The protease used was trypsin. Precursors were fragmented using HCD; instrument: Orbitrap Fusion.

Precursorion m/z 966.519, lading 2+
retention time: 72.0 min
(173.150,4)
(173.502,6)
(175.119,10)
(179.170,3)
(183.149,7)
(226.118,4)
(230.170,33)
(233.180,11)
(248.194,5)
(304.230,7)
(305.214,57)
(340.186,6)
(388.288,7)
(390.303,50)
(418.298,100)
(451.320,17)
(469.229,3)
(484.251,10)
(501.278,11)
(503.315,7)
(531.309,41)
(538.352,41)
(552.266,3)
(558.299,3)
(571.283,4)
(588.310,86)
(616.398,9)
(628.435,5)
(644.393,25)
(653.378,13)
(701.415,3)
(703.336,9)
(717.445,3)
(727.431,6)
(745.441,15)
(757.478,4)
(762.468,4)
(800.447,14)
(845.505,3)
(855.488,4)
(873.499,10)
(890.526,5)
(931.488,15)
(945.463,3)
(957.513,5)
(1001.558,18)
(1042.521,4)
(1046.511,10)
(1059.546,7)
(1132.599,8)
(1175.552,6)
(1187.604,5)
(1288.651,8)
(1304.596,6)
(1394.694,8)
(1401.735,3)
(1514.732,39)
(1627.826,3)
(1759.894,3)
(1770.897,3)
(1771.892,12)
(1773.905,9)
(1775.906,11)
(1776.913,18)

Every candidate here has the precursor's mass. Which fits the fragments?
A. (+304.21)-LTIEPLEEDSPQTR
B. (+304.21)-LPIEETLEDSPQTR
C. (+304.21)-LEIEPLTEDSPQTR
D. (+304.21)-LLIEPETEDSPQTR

B fits best. Totals of matched b and y ions: 6 for A, 12 for B, 7 for C and 6 for D.

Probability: 99%
Peak identities:
  175.119 y1
  226.118 internal PQ
  305.214 whole tag
  340.186 internal PIE
  390.303 a1
  418.298 b1
  469.229 internal PIEE
  484.251 y4-NH3
  501.278 y4
  571.283 y5-NH3
  588.310 y5
  628.435 b3
  703.336 y6
  757.478 b4
  945.463 y8
  957.513 prec-H2O++
  1046.511 y9
  1175.552 y10
  1304.596 y11
  1514.732 y13